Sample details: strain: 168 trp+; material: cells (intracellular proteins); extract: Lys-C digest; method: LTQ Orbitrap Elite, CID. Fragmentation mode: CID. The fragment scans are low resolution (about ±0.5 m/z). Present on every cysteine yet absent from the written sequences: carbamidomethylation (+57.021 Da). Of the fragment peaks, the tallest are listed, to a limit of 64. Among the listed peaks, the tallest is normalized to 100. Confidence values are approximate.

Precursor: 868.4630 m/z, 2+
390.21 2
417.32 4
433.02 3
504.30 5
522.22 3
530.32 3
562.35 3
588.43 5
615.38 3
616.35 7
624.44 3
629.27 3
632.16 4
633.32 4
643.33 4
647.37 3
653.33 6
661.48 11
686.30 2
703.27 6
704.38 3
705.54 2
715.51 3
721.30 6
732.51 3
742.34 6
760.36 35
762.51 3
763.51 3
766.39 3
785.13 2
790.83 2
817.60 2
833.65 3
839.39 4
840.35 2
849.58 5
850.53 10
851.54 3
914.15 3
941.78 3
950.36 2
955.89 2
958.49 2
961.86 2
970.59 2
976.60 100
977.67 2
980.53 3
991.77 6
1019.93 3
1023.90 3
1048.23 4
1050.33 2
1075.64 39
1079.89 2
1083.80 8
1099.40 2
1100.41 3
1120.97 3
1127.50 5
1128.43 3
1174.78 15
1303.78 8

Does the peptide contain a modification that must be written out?
No, nothing to report.

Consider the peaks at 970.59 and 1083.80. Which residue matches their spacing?
With a residue mass of 113.08, leucine or isoleucine (L/I) matches the gap of 113.21.

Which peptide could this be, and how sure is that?
GDLFEVVPLLTEEFK [99%]

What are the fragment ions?
653.33 is y5 | 766.39 is y6 | 976.60 is y8 | 1075.64 is y9 | 1174.78 is y10 | 1303.78 is y11 | 562.35 is b5 | 661.48 is b6 | 760.36 is b7 | 970.59 is b9 | 1083.80 is b10 | 958.49 is y8-H2O | 643.33 is b6-H2O | 742.34 is b7-H2O | 839.39 is b8-H2O | 840.35 is b8-H2O M+1 | 977.67 is y8 M+1

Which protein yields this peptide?
Electron transfer flavoprotein subunit alpha (etfA, P94551), residues 305 to 319.

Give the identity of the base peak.
m/z 976.60 is identified as y8, representing the last 8 residues (PLLTEEFK), charge 1+.

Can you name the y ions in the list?
y5, y6, y8, y9, y10 and y11.

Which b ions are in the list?
b5, b6, b7, b9 and b10.